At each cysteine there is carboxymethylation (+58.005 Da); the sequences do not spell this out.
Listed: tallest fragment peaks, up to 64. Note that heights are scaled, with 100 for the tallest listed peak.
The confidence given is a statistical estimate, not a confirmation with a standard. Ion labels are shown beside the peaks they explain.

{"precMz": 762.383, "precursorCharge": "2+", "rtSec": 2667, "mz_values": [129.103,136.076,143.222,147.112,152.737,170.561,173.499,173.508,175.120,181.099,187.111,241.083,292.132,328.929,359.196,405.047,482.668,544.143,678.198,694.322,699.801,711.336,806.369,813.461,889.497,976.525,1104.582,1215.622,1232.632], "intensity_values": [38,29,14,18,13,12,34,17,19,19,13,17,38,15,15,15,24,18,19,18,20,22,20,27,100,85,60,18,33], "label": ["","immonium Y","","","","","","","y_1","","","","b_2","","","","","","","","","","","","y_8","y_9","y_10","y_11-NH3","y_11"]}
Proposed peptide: YQQQSPAAALYQR
Confidence: very likely, 90%
Modified residues: none
Chemical formula: C67H102N20O21
Theoretical neutral mass: 1522.7528 Da
Explained intensity: 48%
Backbone bonds with an ion: 5 of 12
Protein match: Nuclear factor of activated T-cells, cytoplasmic 2 (Nfatc2, Q60591)
Taxon: Mus musculus
Observed mass: 1522.751 Da

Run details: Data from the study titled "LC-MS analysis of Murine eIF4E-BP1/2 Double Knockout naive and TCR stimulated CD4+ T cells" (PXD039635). Sample organism: Mus musculus. Digest: trypsin. Measured on Orbitrap Fusion.